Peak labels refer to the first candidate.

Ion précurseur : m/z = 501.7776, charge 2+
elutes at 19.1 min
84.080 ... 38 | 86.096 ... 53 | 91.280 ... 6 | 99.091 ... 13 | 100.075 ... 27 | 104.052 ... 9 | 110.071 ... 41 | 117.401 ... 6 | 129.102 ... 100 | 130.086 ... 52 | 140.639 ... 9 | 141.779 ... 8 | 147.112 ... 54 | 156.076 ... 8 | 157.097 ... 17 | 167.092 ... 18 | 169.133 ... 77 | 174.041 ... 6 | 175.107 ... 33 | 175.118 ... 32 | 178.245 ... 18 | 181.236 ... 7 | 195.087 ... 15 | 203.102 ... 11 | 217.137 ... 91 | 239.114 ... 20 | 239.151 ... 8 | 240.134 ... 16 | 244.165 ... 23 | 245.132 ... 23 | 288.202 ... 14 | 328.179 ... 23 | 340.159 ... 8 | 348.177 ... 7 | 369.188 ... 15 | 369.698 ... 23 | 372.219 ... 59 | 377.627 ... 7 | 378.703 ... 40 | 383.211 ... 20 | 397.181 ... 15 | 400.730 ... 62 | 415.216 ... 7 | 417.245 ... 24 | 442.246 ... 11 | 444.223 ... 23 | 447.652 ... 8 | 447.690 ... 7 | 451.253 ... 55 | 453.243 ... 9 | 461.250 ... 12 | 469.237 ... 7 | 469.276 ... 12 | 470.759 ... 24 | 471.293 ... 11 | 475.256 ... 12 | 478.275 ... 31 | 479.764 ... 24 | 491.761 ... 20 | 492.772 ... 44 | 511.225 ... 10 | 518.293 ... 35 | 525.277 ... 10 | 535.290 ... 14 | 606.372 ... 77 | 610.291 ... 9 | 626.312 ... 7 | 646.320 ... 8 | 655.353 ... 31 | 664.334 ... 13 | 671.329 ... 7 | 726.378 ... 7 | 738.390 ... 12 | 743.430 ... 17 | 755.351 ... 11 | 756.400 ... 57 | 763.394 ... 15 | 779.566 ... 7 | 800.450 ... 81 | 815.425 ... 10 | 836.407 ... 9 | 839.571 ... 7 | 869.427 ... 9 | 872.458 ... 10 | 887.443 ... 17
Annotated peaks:
y1	175.12
y2	288.20
y3	478.28
y4	606.37
y5	743.43
y5++	372.22
y6	800.45
y6++	400.73
y7++	451.25
b2	203.10
b4	397.18
b5	525.28
y3-NH3	461.25
y7-H2O++	442.25
a2	175.11
a4	369.19
p-H2O++	492.77
K-NH3 immonium	84.08
L/I immonium	86.10
H immonium	110.07
Potential peptides:
1. TTGHKW(+3.99)LR: 0.90
PTMs: oxidation to kynurenine on W6
Chemical formula: C44H71N15O12
Share of listed intensity explained: 36%
Bonds covered: 7 of 7
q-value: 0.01
Measured neutral mass: 1001.541 Da
Order not shown by the fragments: none

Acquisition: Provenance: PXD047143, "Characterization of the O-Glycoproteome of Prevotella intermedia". The sample derives from Prevotella intermedia ATCC 25611 = DSM 20706. Recorded for this sample: strain: ATCC 25611. The peptides come from proteins digested with trypsin. The instrument used was Orbitrap Fusion Lumos.